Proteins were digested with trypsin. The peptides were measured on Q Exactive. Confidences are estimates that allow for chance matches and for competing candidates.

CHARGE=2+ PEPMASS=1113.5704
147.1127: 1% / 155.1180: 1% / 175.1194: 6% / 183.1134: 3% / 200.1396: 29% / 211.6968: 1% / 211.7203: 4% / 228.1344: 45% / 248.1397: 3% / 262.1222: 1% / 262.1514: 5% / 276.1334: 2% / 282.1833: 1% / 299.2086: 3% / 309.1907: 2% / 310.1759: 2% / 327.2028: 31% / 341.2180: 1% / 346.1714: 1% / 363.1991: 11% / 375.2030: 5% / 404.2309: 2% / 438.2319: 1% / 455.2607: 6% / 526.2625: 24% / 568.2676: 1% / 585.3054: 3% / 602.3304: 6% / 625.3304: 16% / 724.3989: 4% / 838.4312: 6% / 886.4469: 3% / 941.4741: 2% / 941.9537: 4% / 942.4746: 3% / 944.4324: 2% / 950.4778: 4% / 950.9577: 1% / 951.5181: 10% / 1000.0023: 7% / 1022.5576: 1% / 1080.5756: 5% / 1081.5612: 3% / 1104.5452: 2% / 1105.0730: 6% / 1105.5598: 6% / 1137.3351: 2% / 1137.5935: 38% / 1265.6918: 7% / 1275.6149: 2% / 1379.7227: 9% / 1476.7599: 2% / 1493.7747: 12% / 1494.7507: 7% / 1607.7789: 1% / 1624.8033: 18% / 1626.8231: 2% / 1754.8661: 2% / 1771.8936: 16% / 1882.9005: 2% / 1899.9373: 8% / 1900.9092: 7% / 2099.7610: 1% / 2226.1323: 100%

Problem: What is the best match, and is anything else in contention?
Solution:
1) NLVQFMNNKGELNVVYTSR	99%

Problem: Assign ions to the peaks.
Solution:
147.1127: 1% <?> / 155.1180: 1% <?> / 175.1194: 6% <y1> / 183.1134: 3% <?> / 200.1396: 29% <a2> / 211.6968: 1% <?> / 211.7203: 4% <?> / 228.1344: 45% <b2> / 248.1397: 3% <internal-QF-CO> / 262.1222: 1% <?> / 262.1514: 5% <y2> / 276.1334: 2% <internal-QF> / 282.1833: 1% <?> / 299.2086: 3% <a3> / 309.1907: 2% <b3-H2O> / 310.1759: 2% <b3-NH3> / 327.2028: 31% <b3> / 341.2180: 1% <internal-LVQ> / 346.1714: 1% <y3-NH3> / 363.1991: 11% <y3> / 375.2030: 5% <internal-VQF> / 404.2309: 2% <?> / 438.2319: 1% <b4-NH3> / 455.2607: 6% <b4> / 526.2625: 24% <y4> / 568.2676: 1% <?> / 585.3054: 3% <b5-NH3> / 602.3304: 6% <b5> / 625.3304: 16% <y5> / 724.3989: 4% <y6> / 838.4312: 6% <y7> / 886.4469: 3% <y15++> / 941.4741: 2% <y16-H2O++> / 941.9537: 4% <y16-NH3++> / 942.4746: 3% <?> / 944.4324: 2% <b8-NH3> / 950.4778: 4% <y16++> / 950.9577: 1% <?> / 951.5181: 10% <y8> / 1000.0023: 7% <y17++> / 1022.5576: 1% <?> / 1080.5756: 5% <y9> / 1081.5612: 3% <?> / 1104.5452: 2% <?> / 1105.0730: 6% <?> / 1105.5598: 6% <?> / 1137.3351: 2% <?> / 1137.5935: 38% <y10> / 1265.6918: 7% <y11> / 1275.6149: 2% <b11> / 1379.7227: 9% <y12> / 1476.7599: 2% <y13-NH3> / 1493.7747: 12% <y13> / 1494.7507: 7% <?> / 1607.7789: 1% <y14-NH3> / 1624.8033: 18% <y14> / 1626.8231: 2% <?> / 1754.8661: 2% <y15-NH3> / 1771.8936: 16% <y15> / 1882.9005: 2% <y16-NH3> / 1899.9373: 8% <y16> / 1900.9092: 7% <?> / 2099.7610: 1% <?> / 2226.1323: 100% <parent>

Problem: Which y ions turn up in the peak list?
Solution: y1, y2, y3, y4, y5, y6, y7, y8, y9, y10, y11, y12, y13, y14, y15, y16 and y17.

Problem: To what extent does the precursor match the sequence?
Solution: The calculated m/z is 1113.5704, so the error is 0.0 ppm.

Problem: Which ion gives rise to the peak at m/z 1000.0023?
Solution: The signal at m/z 1000.0023 is annotated y17++: the last 17 residues (VQFMNNKGELNVVYTSR), charge 2+.